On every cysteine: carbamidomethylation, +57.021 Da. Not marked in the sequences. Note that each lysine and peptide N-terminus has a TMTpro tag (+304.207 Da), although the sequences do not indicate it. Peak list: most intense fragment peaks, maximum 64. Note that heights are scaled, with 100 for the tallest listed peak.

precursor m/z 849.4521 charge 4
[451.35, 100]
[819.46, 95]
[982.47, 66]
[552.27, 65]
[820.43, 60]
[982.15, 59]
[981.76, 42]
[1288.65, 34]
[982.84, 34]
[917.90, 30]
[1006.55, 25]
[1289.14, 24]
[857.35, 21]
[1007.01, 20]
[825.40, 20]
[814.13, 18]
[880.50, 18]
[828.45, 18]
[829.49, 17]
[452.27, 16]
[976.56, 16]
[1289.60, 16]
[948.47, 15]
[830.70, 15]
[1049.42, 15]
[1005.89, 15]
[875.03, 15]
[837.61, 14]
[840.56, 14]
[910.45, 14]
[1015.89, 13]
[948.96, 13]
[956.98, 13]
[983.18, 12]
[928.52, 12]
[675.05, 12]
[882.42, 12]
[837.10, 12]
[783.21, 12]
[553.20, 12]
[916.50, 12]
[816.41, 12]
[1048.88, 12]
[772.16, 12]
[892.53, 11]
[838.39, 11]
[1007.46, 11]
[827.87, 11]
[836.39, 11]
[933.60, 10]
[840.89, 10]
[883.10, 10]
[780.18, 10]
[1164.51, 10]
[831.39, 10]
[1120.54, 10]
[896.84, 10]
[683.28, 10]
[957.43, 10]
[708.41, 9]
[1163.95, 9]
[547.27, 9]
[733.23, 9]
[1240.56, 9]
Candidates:
* IQCLPPSQDEEVQTVGQIELCLTK selected as M+1 - 0.45
* IQ(+0.98)CLPPSQDEEVQTVGQIELCLTK - 0.10
* IQCLPPSQ(+0.98)DEEVQTVGQIELCLTK - 0.10
* IQCLPPSQDEEVQ(+0.98)TVGQIELCLTK - 0.05
Measured neutral mass: 3393.779 Da (M+1 peak)
Labelled peaks for the first candidate:
[451.35, 100] [y1]
[819.46, 95] [b4]
[982.47, 66] [?]
[552.27, 65] [y2]
[820.43, 60] [b4 isotope]
[982.15, 59] [?]
[981.76, 42] [?]
[1288.65, 34] [y20^2]
[982.84, 34] [?]
[917.90, 30] [?]
[1006.55, 25] [?]
[1289.14, 24] [?]
[857.35, 21] [?]
[1007.01, 20] [?]
[825.40, 20] [y4]
[814.13, 18] [?]
[880.50, 18] [?]
[828.45, 18] [?]
[829.49, 17] [?]
[452.27, 16] [y1 isotope]
[976.56, 16] [?]
[1289.60, 16] [?]
[948.47, 15] [?]
[830.70, 15] [?]
[1049.42, 15] [?]
[1005.89, 15] [?]
[875.03, 15] [?]
[837.61, 14] [?]
[840.56, 14] [?]
[910.45, 14] [?]
[1015.89, 13] [?]
[948.96, 13] [?]
[956.98, 13] [?]
[983.18, 12] [?]
[928.52, 12] [?]
[675.05, 12] [?]
[882.42, 12] [?]
[837.10, 12] [?]
[783.21, 12] [?]
[553.20, 12] [y2 isotope]
[916.50, 12] [b5]
[816.41, 12] [?]
[1048.88, 12] [?]
[772.16, 12] [?]
[892.53, 11] [?]
[838.39, 11] [?]
[1007.46, 11] [?]
[827.87, 11] [?]
[836.39, 11] [?]
[933.60, 10] [?]
[840.89, 10] [?]
[883.10, 10] [?]
[780.18, 10] [?]
[1164.51, 10] [?]
[831.39, 10] [?]
[1120.54, 10] [?]
[896.84, 10] [?]
[683.28, 10] [?]
[957.43, 10] [?]
[708.41, 9] [?]
[1163.95, 9] [?]
[547.27, 9] [?]
[733.23, 9] [?]
[1240.56, 9] [?]

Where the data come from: The material is from Macaca mulatta. Proteins were subjected to digestion with trypsin. Spectra were acquired on Orbitrap Fusion. Fragments were measured at unit resolution, so match them within 0.5 m/z.